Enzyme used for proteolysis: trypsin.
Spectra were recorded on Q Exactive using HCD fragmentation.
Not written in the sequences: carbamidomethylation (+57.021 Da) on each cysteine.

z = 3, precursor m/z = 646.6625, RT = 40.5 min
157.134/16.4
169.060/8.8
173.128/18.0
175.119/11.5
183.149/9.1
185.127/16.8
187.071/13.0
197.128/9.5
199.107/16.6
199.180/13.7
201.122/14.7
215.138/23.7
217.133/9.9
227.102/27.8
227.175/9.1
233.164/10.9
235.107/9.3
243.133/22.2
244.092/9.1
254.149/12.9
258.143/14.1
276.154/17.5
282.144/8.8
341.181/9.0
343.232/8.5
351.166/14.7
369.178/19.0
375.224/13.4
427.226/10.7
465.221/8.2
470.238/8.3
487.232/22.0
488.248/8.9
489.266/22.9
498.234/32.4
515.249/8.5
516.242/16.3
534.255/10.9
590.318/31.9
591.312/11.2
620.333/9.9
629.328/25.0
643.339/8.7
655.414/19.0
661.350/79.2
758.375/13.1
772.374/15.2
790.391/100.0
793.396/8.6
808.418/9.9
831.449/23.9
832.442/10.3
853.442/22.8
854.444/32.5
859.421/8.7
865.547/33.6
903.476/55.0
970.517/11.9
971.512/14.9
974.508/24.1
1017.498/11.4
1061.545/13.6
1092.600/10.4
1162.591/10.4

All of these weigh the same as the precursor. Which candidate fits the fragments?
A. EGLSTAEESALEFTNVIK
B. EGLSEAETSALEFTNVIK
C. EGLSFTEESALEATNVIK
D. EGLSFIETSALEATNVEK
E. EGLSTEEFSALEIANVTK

D, sequence EGLSFIETSALEATNVEK. b and y ions with a match: 1 for A, 1 for B, 2 for C, 12 for D and 2 for E.

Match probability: 0.99
Ion assignments:
- 157.134: internal-AL-CO
- 169.060: b2-H2O
- 173.128: internal-LS-CO
- 185.127: internal-AL
- 187.071: b2
- 201.122: internal-LS
- 215.138: internal-IE-CO
- 235.107: internal-SF
- 243.133: internal-IE
- 258.143: y2-H2O
- 276.154: y2
- 282.144: b3-H2O
- 369.178: b4-H2O
- 375.224: y3
- 489.266: y4
- 516.242: b5-H2O
- 534.255: b5
- 590.318: y5
- 629.328: b6-H2O
- 643.339: y6-H2O
- 661.350: y6
- 758.375: b7-H2O
- 772.374: y7-H2O
- 790.391: y7
- 859.421: b8-H2O
- 903.476: y8
- 974.508: y9
- 1061.545: y10
- 1162.591: y11